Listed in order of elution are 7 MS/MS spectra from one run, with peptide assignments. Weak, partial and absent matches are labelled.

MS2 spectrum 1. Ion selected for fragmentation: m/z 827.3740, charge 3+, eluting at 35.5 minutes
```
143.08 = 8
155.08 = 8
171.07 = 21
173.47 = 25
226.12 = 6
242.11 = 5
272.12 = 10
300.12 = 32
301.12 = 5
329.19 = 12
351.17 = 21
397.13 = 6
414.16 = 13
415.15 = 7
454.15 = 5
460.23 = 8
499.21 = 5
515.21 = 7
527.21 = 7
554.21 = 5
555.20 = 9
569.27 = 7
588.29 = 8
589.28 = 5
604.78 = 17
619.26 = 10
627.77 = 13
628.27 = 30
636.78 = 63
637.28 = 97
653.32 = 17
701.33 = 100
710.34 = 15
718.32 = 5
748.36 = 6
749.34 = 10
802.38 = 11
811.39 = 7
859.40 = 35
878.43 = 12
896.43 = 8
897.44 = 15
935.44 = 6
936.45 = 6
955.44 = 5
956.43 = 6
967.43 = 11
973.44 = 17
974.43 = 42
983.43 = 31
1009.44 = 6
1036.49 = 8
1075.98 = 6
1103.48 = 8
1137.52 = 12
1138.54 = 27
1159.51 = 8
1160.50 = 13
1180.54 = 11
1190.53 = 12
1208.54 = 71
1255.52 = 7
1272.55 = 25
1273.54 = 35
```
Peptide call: GDTGP(+15.99)AGPKGEPGAP(+15.99)GENGTP(+15.99)GAMGPR 30%
Peak assignments: 329.19 y(3), 460.23 y(4), 588.29 y(6), 701.33 y(7), 351.17 y(7)^2, 802.38 y(8), 859.40 y(9), 973.44 y(10), 1159.51 y(12), 1272.55 y(13), 636.78 y(13)^2, 749.34 y(16)^2, 515.21 b(6), 983.43 b(11), 1137.52 b(13), 569.27 b(13)^2, 1208.54 b(14), 604.78 b(14)^2, 955.44 y(10)-18, 1255.52 y(13)-17, 627.77 y(13)-18^2, 628.27 y(13)-17^2, 974.43 y(21)-18^2, 554.21 b(7)-18, 1190.53 b(14)-18, 1180.54 a(14), 143.08 internal GP(+15.99)-28, 155.08 internal GP, 171.07 internal GP(+15.99), 226.12 internal AGP, 242.11 internal GP(+15.99)A, 272.12 internal TGP(+15.99), 300.12 internal P(+15.99)GE, 414.16 internal P(+15.99)GEN, 637.28 y(13)^2 isotope, 956.43 y(10)-18 isotope

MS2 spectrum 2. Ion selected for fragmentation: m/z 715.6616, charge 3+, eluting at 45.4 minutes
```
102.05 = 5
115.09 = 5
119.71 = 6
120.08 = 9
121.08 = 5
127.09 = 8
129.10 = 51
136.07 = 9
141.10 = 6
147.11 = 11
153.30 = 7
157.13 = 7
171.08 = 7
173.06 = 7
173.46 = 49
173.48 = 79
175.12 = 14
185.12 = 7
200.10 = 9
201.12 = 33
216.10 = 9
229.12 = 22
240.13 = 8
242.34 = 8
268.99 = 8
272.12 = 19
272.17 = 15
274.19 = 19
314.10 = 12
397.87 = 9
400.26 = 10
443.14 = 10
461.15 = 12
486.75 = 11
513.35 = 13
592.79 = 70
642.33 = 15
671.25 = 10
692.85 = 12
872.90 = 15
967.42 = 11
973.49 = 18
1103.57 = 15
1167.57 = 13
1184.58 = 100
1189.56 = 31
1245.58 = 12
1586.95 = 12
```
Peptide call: GDVEEDDTVPDSEQDIKPR as its M+1 isotope 99%
Peak assignments: 175.12 y(1), 272.17 y(2), 400.26 y(3), 513.35 y(4), 486.75 y(8)^2, 1184.58 y(10), 592.79 y(10)^2, 642.33 y(11)^2, 692.85 y(12)^2, 173.06 b(2), 272.12 b(3), 461.15 internal EDDT, 102.05 immonium E

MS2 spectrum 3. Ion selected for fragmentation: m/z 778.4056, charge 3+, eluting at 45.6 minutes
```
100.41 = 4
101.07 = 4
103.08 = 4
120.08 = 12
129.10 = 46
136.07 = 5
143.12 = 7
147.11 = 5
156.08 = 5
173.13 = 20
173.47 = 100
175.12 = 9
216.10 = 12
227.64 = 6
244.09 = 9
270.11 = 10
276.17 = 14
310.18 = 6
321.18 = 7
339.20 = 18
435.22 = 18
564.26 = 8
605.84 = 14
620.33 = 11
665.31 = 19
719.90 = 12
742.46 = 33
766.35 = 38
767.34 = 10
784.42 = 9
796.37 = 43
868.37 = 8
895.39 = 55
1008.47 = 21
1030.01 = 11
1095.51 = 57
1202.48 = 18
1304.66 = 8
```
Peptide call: FKKPIQPGN(+0.98)GGISIETTENSSK 90%
Peak assignments: 147.11 y(1), 321.18 y(3), 435.22 y(4), 564.26 y(5), 665.31 y(6), 766.35 y(7), 895.39 y(8), 1008.47 y(9), 1095.51 y(10), 796.37 y(16)^2, 276.17 b(2), 742.46 b(6), 719.90 b(14)^2, 784.42 b(15)^2, 129.10 y(1)-18, 216.10 internal EN-28, 244.09 internal EN, 270.11 internal PGN(+0.98), 339.20 internal PIQ, 101.07 immonium Q, 120.08 immonium F

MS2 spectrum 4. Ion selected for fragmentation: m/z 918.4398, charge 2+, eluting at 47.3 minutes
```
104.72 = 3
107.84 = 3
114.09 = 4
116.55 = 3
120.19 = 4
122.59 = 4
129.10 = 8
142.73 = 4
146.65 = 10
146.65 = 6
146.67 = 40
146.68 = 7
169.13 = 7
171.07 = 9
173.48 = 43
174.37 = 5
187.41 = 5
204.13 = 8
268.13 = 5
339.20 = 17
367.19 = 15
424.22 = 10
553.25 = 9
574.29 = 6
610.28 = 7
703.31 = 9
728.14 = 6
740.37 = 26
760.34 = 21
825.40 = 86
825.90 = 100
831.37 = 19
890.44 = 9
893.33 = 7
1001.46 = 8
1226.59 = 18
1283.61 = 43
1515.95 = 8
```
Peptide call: GEP(+15.99)GPVGPQGLAGPSGEEGK 40%
Peak assignments: 204.13 y(2), 703.31 y(7), 760.34 y(8), 831.37 y(9), 1001.46 y(11), 1226.59 y(13), 1283.61 y(14), 740.37 y(16)^2, 825.40 y(18)^2, 553.25 b(6), 610.28 b(7), 129.10 y(1)-18, 171.07 internal P(+15.99)G, 268.13 internal P(+15.99)GP, 339.20 internal LAGP, 367.19 internal P(+15.99)GPV, 424.22 internal P(+15.99)GPVG, 825.90 y(18)^2 isotope

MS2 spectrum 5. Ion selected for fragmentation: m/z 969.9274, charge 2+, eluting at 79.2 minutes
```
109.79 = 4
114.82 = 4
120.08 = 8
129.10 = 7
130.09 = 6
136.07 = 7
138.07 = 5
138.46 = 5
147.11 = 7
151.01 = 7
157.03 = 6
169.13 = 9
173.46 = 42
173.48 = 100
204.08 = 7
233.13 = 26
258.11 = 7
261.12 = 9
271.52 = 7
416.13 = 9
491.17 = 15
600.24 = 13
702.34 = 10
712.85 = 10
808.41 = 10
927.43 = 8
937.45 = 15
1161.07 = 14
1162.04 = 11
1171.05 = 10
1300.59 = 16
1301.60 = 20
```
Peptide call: M(+15.99)LDDFSFEEYNEGVVK as its M+1 isotope 90%
Peak assignments: 147.11 y(1), 808.41 y(7), 937.45 y(8), 1300.59 y(11), 261.12 b(2), 491.17 b(4), 129.10 y(1)-18, 130.09 y(1)-17, 233.13 a(2), 120.08 immonium F, 136.07 immonium Y, 1301.60 y(11) isotope

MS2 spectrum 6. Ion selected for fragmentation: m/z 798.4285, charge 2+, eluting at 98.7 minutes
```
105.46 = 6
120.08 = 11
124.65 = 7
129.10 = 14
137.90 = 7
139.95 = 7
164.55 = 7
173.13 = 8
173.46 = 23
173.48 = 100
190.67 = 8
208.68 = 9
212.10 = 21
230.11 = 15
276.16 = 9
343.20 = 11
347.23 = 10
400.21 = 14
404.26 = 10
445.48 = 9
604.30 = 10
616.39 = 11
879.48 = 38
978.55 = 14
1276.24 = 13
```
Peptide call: (+43.01)-SVIGM(+15.99)AVGAGAYILSK 40%
Peak assignments: 347.23 y(3), 879.48 y(9), 978.55 y(10), 230.11 b(2), 343.20 b(3), 400.21 b(4), 129.10 y(1)-18, 212.10 b(2)-18

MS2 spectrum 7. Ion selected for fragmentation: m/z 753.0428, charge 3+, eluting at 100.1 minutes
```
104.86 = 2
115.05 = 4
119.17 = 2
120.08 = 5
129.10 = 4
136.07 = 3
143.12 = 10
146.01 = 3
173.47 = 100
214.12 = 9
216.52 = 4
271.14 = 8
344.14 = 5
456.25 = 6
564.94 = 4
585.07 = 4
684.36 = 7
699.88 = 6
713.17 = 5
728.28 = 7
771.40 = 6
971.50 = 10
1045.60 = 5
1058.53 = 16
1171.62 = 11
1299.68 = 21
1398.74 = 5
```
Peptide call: (+43.01)-AVGNMDDLVGALSSLSDLHATK 40%
Peak assignments: 684.36 y(6), 771.40 y(7), 971.50 y(9), 1058.53 y(10), 1171.62 y(11), 1299.68 y(13), 1398.74 y(14), 699.88 y(14)^2, 115.05 b(1), 214.12 b(2), 271.14 b(3), 129.10 y(1)-18, 344.14 internal DDL

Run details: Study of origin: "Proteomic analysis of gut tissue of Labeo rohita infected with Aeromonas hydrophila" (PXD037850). The sample was prepared from Labeo rohita. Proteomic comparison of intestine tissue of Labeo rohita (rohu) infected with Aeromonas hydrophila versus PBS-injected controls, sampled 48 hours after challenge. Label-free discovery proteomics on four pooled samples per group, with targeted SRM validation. Sample details: material: intestine tissue; treatment: vehicle (PBS injection); time: 48 hours post infection. The digestion used trypsin. Run on Orbitrap Fusion, fragmented with HCD.